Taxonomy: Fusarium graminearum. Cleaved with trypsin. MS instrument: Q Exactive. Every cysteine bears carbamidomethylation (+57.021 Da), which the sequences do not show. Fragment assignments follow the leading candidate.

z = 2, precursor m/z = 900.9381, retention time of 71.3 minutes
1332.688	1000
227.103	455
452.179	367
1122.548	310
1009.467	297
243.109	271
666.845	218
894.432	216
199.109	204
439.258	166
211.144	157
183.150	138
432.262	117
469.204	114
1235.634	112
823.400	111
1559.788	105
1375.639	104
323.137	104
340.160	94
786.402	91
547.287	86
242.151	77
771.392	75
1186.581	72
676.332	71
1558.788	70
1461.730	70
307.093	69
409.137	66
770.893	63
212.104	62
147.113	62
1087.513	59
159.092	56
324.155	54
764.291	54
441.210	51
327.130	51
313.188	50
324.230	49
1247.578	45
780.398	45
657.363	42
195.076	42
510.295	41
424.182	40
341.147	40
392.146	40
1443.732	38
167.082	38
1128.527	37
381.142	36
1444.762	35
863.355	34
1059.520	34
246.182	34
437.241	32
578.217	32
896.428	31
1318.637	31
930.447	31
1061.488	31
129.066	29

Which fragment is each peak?
147.113,y1 +K
246.182,y2 +V
432.262,y3 +W
547.287,y4 +D
676.332,y5 +E
823.400,y6 +F
894.432,y7 +A
1009.467,y8 +D
1122.548,y9 +L
1235.634,y10 +L
1332.688,y11 +P
666.845,y11^2
1461.730,y12 +E
1558.788,y13 +P
129.066,b2 +AG
243.109,b3 +N
340.160,b4 +P
469.204,b5 +E
1443.732,y12-H2O
770.893,y13-H2O^2
323.137,b4-NH3
452.179,b5-NH3
441.210,a5
183.150,internal PL-CO
199.109,internal PE-CO
211.144,internal PL
212.104,internal NP
227.103,internal PE
324.155,internal PEP
324.230,internal PLL
341.147,internal NPE
392.146,internal FED
437.241,internal PEPL
439.258,internal PLLD
510.295,internal PLLDA
657.363,internal PLLDAF
159.092,imm. W
771.392,y13-H2O^2 13C
1559.788,y13 13C

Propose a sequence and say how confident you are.
AGNPEPLLDAFEDWVK
Estimated probability: 0.90

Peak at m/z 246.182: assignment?
Ion y2 is the peak at m/z 246.182: the last 2 residues (VK), charge 1+.

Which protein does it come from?
DHHA2 domain-containing protein (FUG_LOCUS89272, A0A4E9DNE1, Gibberella zeae), residues 283 to 298.